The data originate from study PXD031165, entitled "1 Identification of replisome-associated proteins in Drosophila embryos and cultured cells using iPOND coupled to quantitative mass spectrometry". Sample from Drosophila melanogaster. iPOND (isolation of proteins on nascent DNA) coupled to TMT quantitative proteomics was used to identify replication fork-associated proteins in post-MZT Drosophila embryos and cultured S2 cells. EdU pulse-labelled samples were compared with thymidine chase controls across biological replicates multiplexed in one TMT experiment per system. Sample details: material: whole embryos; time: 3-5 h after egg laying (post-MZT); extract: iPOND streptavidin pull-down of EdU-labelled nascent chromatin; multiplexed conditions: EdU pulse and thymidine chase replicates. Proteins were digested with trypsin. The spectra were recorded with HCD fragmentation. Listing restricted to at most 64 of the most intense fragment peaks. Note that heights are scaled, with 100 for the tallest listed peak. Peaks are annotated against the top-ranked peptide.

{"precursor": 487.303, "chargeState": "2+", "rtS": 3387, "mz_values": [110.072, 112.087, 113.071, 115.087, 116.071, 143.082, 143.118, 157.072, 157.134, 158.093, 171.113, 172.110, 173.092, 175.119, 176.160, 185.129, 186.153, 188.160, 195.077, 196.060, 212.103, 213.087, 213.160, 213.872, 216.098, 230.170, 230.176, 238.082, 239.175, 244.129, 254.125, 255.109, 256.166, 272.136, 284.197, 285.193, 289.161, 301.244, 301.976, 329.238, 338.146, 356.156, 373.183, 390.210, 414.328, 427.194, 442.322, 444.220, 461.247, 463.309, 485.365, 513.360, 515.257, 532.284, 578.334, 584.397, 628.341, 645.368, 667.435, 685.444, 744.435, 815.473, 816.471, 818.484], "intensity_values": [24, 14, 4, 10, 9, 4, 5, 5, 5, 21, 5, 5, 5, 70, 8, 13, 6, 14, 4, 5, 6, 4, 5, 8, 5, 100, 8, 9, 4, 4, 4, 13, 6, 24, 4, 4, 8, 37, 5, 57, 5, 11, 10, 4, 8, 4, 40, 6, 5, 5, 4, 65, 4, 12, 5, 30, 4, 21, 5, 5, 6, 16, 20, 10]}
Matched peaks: 175.119 y1 +R | 289.161 y2 +N | 390.210 y3 +T | 461.247 y4 +A | 532.284 y5 +A | 645.368 y6 +I | 329.238 b1 +[TMT6plex]-V | 442.322 b2 +I | 513.360 b3 +A | 584.397 b4 +A | 685.444 b5 +T | 158.093 y1-NH3 | 272.136 y2-NH3 | 373.183 y3-NH3 | 444.220 y4-NH3 | 515.257 y5-NH3 | 628.341 y6-NH3 | 667.435 b5-H2O | 301.244 a1 | 414.328 a2 | 485.365 a3 | 115.087 internal-AA-CO | 143.082 internal-AA | 157.134 internal-IA-CO | 173.092 internal-AT | 185.129 internal-IA | 216.098 internal-TN | 244.129 internal-AAT | 256.166 internal-IAA | 112.087 imm. R-NH3 | 230.170 cleaved tag
Possible sequences: {"[TMT6plex]-VIAATNR": "uncertain", "[TMT6plex]-VLAATNR": "uncertain"}
Leucine and isoleucine cannot be told apart here.